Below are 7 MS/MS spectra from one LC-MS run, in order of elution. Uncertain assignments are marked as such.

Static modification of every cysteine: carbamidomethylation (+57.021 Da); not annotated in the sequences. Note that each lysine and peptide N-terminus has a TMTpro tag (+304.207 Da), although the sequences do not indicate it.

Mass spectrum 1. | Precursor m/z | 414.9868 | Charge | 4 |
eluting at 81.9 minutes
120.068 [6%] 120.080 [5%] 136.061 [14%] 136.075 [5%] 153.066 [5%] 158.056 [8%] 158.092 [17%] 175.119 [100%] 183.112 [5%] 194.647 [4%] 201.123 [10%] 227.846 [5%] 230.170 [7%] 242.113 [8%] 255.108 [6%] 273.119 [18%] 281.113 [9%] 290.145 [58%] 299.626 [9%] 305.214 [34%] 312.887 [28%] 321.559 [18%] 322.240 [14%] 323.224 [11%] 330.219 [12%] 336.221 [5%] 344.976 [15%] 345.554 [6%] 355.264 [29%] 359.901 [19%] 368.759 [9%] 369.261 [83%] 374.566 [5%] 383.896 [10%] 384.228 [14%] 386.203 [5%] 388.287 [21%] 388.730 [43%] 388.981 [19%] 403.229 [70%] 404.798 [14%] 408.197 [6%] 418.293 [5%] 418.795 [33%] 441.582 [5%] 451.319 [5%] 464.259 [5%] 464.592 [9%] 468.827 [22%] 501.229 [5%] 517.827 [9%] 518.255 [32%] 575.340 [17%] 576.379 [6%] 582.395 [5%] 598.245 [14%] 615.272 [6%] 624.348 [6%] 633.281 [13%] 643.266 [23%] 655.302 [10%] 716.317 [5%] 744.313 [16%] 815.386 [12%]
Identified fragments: -
Sequence: no confident match

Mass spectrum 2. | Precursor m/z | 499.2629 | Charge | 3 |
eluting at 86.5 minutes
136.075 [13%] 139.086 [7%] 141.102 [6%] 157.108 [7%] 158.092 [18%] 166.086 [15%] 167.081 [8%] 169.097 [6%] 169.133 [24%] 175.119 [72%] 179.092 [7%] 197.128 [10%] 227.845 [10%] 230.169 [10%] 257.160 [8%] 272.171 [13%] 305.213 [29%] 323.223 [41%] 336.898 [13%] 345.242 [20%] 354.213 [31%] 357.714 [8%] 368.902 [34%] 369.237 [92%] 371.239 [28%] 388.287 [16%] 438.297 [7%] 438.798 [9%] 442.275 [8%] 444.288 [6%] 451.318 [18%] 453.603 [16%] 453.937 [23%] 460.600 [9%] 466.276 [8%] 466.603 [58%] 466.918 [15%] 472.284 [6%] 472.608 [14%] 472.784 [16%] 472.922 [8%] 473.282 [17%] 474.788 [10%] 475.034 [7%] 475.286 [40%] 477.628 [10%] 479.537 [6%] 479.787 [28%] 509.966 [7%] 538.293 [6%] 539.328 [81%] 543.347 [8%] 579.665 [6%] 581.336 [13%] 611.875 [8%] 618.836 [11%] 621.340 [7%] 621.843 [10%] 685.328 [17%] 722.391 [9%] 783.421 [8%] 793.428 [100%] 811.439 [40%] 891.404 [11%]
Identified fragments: -
Sequence: no confident match

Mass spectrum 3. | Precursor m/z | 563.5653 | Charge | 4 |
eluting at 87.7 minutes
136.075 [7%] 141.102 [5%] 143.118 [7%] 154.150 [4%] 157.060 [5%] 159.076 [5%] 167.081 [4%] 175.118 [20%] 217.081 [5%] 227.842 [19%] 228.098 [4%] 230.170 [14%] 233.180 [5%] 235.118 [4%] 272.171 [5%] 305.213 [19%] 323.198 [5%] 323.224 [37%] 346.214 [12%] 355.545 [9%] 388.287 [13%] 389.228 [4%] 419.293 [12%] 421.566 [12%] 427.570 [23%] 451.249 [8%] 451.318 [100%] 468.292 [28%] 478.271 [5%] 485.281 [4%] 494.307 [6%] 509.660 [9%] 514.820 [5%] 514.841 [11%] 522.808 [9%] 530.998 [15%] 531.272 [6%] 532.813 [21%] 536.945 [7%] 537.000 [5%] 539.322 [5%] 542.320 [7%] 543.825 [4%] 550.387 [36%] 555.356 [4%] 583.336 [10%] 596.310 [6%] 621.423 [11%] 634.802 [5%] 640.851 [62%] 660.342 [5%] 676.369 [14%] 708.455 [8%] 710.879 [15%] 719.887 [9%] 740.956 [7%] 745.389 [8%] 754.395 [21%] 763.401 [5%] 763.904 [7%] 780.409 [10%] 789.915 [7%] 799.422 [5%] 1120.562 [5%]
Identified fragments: -
Sequence: no peptide assigned

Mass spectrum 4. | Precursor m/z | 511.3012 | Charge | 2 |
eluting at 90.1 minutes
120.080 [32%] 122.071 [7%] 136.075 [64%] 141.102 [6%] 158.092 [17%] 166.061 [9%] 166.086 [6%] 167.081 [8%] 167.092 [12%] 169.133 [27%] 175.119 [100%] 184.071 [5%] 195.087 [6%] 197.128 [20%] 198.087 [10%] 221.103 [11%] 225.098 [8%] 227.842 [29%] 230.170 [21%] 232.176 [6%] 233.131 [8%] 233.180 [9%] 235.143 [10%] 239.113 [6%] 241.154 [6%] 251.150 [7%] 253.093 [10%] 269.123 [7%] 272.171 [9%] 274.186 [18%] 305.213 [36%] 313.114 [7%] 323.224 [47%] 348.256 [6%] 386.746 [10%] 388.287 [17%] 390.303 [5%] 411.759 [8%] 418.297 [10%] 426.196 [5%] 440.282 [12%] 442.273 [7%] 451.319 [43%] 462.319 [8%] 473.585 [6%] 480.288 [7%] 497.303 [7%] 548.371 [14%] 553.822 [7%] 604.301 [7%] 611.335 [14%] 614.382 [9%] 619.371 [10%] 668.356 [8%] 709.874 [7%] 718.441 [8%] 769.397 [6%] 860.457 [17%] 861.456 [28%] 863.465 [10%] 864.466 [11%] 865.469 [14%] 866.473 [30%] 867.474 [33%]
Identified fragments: 175.119 y1, 604.301 y6, 418.297 b1, 619.371 b4, 718.441 b5, 158.092 y1-NH3, 390.303 a1, 305.213 whole tag
Sequence: IGSGVER [50%]; or something else [50%]

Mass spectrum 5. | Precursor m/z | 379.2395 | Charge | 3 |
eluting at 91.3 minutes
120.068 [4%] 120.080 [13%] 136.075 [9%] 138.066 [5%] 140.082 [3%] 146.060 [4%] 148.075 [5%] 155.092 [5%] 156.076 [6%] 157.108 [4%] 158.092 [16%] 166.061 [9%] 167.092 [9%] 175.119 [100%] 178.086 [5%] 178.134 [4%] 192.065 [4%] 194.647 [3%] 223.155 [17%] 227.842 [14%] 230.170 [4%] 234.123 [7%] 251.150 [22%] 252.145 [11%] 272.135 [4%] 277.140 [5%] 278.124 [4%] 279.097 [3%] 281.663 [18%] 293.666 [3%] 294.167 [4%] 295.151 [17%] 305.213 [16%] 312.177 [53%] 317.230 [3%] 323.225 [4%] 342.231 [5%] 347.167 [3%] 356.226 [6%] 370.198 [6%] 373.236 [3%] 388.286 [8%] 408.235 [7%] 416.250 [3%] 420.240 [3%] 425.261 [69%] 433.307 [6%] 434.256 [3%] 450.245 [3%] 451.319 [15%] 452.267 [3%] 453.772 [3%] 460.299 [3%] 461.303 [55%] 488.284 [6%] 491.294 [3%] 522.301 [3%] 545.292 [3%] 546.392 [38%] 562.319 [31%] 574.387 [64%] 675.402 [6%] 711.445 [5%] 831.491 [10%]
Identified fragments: -
Sequence: no reliable match

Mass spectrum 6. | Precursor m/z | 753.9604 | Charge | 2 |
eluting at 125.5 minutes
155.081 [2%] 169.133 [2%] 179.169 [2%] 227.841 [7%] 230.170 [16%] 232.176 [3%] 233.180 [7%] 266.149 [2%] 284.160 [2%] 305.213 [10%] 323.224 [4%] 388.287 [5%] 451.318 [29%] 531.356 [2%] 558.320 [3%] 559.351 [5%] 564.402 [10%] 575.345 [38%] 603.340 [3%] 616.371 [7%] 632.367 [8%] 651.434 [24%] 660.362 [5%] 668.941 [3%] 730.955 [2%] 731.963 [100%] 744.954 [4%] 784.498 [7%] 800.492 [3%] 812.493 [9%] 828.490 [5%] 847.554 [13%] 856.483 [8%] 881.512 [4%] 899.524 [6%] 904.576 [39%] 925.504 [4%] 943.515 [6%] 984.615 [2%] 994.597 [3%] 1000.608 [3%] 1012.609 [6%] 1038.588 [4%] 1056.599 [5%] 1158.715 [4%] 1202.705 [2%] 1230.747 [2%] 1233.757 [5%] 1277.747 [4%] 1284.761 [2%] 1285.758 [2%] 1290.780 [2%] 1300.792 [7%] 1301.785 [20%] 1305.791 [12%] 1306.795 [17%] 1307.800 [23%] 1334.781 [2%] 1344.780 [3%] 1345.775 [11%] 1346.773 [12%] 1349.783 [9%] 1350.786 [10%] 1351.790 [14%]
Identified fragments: -
Sequence: no confident match

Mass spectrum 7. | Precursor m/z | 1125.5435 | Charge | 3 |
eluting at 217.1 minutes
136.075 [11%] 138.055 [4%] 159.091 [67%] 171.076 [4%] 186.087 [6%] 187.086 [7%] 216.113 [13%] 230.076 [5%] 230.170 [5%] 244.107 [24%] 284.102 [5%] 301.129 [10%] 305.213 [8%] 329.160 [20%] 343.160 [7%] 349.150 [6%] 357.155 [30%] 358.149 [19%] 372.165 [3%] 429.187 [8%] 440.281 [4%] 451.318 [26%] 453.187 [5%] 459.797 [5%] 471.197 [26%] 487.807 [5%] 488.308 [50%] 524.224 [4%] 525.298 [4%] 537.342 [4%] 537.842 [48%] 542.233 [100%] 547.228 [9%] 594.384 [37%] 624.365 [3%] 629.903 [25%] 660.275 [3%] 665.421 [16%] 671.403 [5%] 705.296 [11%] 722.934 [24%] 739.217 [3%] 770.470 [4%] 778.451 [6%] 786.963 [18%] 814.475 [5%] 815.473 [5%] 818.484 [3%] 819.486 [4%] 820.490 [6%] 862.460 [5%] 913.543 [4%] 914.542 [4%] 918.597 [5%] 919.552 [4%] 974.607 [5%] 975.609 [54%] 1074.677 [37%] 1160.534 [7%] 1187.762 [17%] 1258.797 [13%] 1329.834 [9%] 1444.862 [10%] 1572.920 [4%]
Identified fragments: -
Sequence: no reliable match

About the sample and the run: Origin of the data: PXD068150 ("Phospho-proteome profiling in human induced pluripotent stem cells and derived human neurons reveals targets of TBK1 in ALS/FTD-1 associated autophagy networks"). The sample is from Homo sapiens. Experimental condition: method: TMTpro 18-plex, Orbitrap HCD MS2. Proteins were digested with trypsin. The experiment used HCD for fragmentation.